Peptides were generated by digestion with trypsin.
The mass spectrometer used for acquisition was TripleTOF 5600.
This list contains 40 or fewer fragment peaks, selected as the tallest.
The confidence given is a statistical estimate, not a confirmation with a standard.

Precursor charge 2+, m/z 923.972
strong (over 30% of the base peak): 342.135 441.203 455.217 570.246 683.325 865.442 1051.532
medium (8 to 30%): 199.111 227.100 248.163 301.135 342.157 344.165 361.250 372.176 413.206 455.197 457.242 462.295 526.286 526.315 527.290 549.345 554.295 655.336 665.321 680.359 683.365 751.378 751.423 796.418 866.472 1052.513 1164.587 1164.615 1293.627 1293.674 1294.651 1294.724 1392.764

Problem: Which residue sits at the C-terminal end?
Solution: Lysine (K).

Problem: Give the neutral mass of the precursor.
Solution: Take the m/z, subtract 1.00728, multiply what remains by 2, and you get 1845.929 Da.

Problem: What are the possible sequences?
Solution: LPEDVEIWNAMSTLTK
Probability: 0.99
Alternatives: none in contention

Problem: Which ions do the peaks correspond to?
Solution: 342.135 (internal PED); 1051.532 (y9); 441.203 (internal PEDV); 683.325 (b6); 570.246 (internal PEDVE); 865.442 (y8); 455.217 (b4); 549.345 (y5); 751.423 (y7); 680.359 (y6); 462.295 (y4); 1164.615 (y10); 248.163 (y2); 1392.764 (y12); 796.418 (b7); 1293.627 (y11); 1294.651 (y11 iso1); 665.321 (b6-H2O); 655.336 (a6); 372.176 (internal WNA); 526.286 (y9++); 301.135 (internal WN); 361.250 (y3); 554.295 (b5)

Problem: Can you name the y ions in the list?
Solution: y2, y3, y4, y5, y6, y7, y8, y9, y10, y11 and y12.

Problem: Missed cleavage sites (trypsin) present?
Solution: It has none.